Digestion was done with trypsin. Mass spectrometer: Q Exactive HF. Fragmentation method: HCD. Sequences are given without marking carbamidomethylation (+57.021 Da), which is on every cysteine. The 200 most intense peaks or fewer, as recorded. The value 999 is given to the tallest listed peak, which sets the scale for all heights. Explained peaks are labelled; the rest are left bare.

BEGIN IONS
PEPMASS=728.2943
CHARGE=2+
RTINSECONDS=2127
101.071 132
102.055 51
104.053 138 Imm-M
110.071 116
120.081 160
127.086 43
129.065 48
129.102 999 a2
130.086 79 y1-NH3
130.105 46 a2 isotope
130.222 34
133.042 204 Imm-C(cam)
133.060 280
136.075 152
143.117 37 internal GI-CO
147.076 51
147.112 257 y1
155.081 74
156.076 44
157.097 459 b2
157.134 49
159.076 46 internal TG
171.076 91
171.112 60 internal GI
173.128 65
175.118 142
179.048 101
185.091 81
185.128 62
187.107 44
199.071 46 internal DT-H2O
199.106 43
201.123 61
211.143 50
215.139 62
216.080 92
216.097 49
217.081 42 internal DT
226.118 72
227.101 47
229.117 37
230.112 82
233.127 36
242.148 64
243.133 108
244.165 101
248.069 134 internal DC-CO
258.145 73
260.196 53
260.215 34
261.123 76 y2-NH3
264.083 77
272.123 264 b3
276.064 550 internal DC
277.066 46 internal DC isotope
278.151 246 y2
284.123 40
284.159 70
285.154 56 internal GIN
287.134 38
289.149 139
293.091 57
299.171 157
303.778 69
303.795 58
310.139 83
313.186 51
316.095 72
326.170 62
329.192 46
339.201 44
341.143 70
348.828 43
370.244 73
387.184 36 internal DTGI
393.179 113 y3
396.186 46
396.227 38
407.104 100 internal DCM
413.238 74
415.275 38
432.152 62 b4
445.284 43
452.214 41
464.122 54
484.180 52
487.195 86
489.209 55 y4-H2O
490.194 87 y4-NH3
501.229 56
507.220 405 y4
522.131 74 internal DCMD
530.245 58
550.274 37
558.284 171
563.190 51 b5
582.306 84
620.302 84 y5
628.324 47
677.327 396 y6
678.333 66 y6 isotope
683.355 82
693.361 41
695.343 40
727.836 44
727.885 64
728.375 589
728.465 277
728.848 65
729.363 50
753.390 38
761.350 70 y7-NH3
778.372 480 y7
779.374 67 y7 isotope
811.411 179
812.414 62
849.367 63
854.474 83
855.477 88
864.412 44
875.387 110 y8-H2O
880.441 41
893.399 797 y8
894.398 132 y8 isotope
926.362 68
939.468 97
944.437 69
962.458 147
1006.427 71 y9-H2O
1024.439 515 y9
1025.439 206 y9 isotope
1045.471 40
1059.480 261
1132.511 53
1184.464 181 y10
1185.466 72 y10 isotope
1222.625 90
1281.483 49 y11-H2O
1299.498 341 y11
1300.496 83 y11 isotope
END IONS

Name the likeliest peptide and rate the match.
GVDCMDTGINDMK
Chance of being right: 0.99

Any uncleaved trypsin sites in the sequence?
The peptide contains none.

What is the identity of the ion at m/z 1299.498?
The peak at m/z 1299.498 is the ion y11, which here means the last 11 residues (DCMDTGINDMK), charge 1+.

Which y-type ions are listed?
y1, y2, y3, y4, y5, y6, y7, y8, y9, y10 and y11.

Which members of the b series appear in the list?
b2, b3, b4 and b5.